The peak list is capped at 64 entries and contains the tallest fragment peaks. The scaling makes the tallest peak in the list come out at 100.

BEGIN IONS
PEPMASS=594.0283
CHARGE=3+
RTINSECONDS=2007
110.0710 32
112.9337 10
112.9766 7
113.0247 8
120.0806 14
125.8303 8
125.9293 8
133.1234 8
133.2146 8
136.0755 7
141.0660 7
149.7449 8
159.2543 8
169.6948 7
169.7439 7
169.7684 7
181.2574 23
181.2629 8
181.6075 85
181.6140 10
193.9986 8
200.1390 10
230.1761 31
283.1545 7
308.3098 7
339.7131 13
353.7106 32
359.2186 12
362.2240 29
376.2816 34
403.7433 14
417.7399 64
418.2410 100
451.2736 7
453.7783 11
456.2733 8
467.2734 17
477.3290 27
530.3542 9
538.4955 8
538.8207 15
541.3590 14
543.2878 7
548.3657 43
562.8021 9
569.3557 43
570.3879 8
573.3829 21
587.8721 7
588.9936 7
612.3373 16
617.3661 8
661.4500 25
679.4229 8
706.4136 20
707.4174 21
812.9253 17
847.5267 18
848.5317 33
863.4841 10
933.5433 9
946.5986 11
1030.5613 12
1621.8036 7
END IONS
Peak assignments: 110.0710: immonium H; 353.7106: b_4(2+); 359.2186: b_1; 376.2816: y_1; 417.7399: b_5(2+); 456.2733: b_2; 467.2734: b_6(2+); 477.3290: y_2; 530.3542: y_3-18; 541.3590: a_3; 548.3657: y_3; 569.3557: b_3; 661.4500: y_4; 706.4136: b_4; 847.5267: y_5; 933.5433: b_6; 946.5986: y_6
Candidate: (+229.16)-EPLHQVWLATK(+229.16) 99%
Matched intensity: 37%
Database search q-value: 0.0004
Observed mass: 1779.063 Da
Termini: one end was not made by the enzyme

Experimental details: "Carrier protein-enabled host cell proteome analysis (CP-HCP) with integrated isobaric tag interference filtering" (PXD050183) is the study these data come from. The sample was obtained from Escherichia coli. Proteolysis: trypsin. Acquisition details: instrument Orbitrap Fusion, fragmentation HCD.